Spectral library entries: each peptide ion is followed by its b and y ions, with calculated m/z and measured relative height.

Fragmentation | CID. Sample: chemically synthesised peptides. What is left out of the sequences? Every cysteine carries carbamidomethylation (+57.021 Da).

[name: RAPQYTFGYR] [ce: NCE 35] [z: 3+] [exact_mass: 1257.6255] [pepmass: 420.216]
|m/z (Th)|Height %|Ion|
|-----|-----|-----|
|169.595|1|y2++|
|175.119|4|y1|
|198.106|1|y3++|
|227.132|10|b4++|
|228.146|2|b2|
|271.640|17|y4++|
|308.664|14|b5++|
|322.164|28|y5++|
|325.198|2|b3|
|338.182|6|y2|
|359.188|100|b6++|
|395.204|50|y3|
|403.695|11|y6++|
|432.722|17|b7++|
|453.257|25|b4|
|461.233|4|b8++|
|516.251|1|y8++|
|542.272|63|y4|
|616.320|17|b5|
|643.320|21|y5|
|717.368|8|b6|
|806.383|5|y6|
|934.442|1|y7|
END

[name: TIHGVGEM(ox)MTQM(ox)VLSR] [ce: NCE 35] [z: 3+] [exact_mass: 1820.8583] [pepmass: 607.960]
|m/z (Th)|Height %|Ion|
|-----|-----|-----|
|175.119|4|y1|
|188.121|1|y3++|
|205.113|1|b4++|
|215.139|4|b2|
|262.151|43|y2|
|311.173|4|y5++|
|352.198|12|b3|
|375.202|51|y6++|
|375.235|51|y3|
|409.219|4|b4|
|421.197|20|b8++|
|425.726|29|y7++|
|474.303|38|y4|
|486.717|8|b9++|
|491.246|14|y8++|
|508.288|23|b5|
|537.241|61|b10++|
|564.764|24|y9++|
|565.309|24|b6|
|601.271|18|b11++|
|621.339|55|y5|
|657.796|15|y11++|
|674.788|40|b12++|
|694.352|32|b7|
|707.330|2|y12++|
|724.323|59|b13++|
|735.841|10|y13++|
|749.397|77|y6|
|780.865|100|b14++|
|804.371|18|y14++|
|824.381|19|b15++|
|841.387|21|b8|
|850.445|45|y7|
|972.428|18|b9|
|981.486|8|y8|
|1073.475|7|b10|
|1128.521|1|y9|
|1201.534|2|b11|
|1257.564|1|y10|
END

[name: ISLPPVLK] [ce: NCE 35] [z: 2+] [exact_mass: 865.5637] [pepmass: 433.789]
|m/z (Th)|Height %|Ion|
|-----|-----|-----|
|147.113|1|y1|
|201.123|30|b2|
|228.663|1|y4++|
|260.197|1|y2|
|277.189|1|y5++|
|314.207|6|b3|
|333.731|19|y6++|
|377.247|1|y7++|
|411.260|1|b4|
|456.318|2|y4|
|508.313|1|b5|
|553.371|100|y5|
|607.381|1|b6|
|666.455|84|y6|
|720.465|3|b7|
|753.487|26|y7|
END

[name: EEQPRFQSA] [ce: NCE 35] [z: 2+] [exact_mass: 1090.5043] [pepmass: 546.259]
|m/z (Th)|Height %|Ion|
|-----|-----|-----|
|177.087|14|y2|
|259.092|4|b2|
|305.146|3|y3|
|320.656|1|b5++|
|353.188|3|y6++|
|387.151|8|b3|
|394.190|1|b6++|
|417.217|8|y7++|
|452.214|6|y4|
|458.220|6|b7++|
|481.738|2|y8++|
|484.204|12|b4|
|501.736|17|b8++|
|608.315|4|y5|
|640.305|3|b5|
|705.368|100|y6|
|787.373|2|b6|
|833.426|10|y7|
|915.432|9|b7|
|962.469|1|y8|
|1002.464|1|b8|
END

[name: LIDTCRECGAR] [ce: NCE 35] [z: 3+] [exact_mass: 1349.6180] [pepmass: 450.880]
|m/z (Th)|Height %|Ion|
|-----|-----|-----|
|152.092|1|y3++|
|175.119|1|y1|
|227.175|8|b2|
|232.108|1|y4++|
|246.156|1|y2|
|303.178|1|y3|
|342.202|1|b3|
|374.680|1|y6++|
|380.195|1|b6++|
|443.250|1|b4|
|444.716|1|b7++|
|454.695|1|y7++|
|463.208|1|y4|
|505.219|6|y8++|
|524.731|1|b8++|
|553.242|1|b9++|
|562.732|100|y9++|
|588.760|1|b10++|
|592.251|1|y5|
|603.281|1|b5|
|619.274|5|y10++|
|759.382|1|b6|
END

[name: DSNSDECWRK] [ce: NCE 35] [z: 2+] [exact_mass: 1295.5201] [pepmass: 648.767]
|m/z (Th)|Height %|Ion|
|-----|-----|-----|
|203.066|1|b2|
|303.214|4|y2|
|317.109|3|b3|
|389.687|4|y5++|
|404.141|4|b4|
|447.200|4|y6++|
|489.293|6|y3|
|490.716|8|y7++|
|519.168|6|b5|
|547.738|9|y8++|
|575.715|11|b9++|
|591.254|100|y9++|
|648.211|1|b6|
|778.366|34|y5|
|808.241|1|b7|
|893.393|9|y6|
|980.425|9|y7|
|994.321|1|b8|
|1094.468|2|y8|
|1150.422|10|b9|
END